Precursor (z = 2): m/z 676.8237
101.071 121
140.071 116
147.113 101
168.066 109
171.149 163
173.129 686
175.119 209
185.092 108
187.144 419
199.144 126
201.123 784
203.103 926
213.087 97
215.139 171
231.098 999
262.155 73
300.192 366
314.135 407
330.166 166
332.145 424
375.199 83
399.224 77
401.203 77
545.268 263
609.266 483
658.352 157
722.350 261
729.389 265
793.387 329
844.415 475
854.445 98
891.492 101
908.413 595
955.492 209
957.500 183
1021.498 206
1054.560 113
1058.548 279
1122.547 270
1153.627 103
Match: TETLDAISM(ox)AER
ID confidence: 0.99
Mods: oxidation on M9
Intensity explained: 82%
Backbone bonds with an ion: 8 of 11
Species: Tepidanaerobacter acetatoxydans
Assigned peaks: 175.12 y1+ +R, 375.20 y3+ +AE, 609.27 y5+ +SM(ox), 722.35 y6+ +I, 793.39 y7+ +A, 908.41 y8+ +D, 1021.50 y9+ +L, 1122.55 y10+ +T, 231.10 b2+ +TE, 332.15 b3+ +T, 545.27 y5-CH4SO+, 658.35 y6-CH4SO+, 729.39 y7-CH4SO+, 844.42 y8-CH4SO+, 957.50 y9-CH4SO+, 1058.55 y10-CH4SO+, 213.09 b2-H2O+, 314.14 b3-H2O+, 203.10 a2+, 173.13 IS-CO internal, 187.14 TL-CO internal, 201.12 IS internal, 215.14 TL internal, 330.17 TLD internal, 401.20 TLDA internal

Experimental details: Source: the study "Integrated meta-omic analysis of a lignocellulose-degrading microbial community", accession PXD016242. Experimental condition: organism: SEM1b microbial consortium (Ruminiclostridium thermocellum, Coprothermobacter proteolyticus, Methanothermobacter thermautotrophicus and others); material: cells from culture; medium: spruce cellulose medium; time: 38 h. Digestion protease: trypsin. Mass spectrometer Q Exactive, fragmentation HCD.